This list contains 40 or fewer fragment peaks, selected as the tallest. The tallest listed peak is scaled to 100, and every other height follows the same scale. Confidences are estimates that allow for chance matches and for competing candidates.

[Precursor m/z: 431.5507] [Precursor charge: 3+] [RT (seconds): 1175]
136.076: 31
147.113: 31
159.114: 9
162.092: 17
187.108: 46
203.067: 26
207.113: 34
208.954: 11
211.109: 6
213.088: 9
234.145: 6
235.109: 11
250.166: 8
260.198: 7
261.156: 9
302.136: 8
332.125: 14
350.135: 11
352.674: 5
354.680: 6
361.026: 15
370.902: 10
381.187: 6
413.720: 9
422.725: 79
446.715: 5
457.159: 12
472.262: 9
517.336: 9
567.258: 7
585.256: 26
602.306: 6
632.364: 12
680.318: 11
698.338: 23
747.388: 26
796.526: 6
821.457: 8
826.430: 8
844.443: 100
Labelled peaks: 147.113: y1, 260.198: y2, 517.336: y4, 632.364: y5, 747.388: y6, 844.443: y7, 422.725: y7++, 472.262: y8++, 235.109: b2, 350.135: b3, 250.166: y4-H2O++, 826.430: y7-H2O, 413.720: y7-H2O++, 332.125: b3-H2O, 207.113: a2, 203.067: int. SD, 213.088: int. PD, 302.136: int. SDV, 457.159: int. PDDE, 585.256: int. PDDEK, 698.338: int. PDDEKI
Assignment: FSDVPDDEKIK - very strong
Monoisotopic mass: 1291.6296 Da
Explained intensity: 68%
Cleavages seen: 8 of 10
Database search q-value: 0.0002
Neutral mass: 1291.630 Da

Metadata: Experimental condition: organism: Plasmodium falciparum; strain: NF54; extract: streptavidin pull-down of biotinylated proteins; method: nanoLC-MS/MS Orbitrap Exploris 480 DDA positive mode. The proteins were cleaved with trypsin. Which fragmentation method? HCD.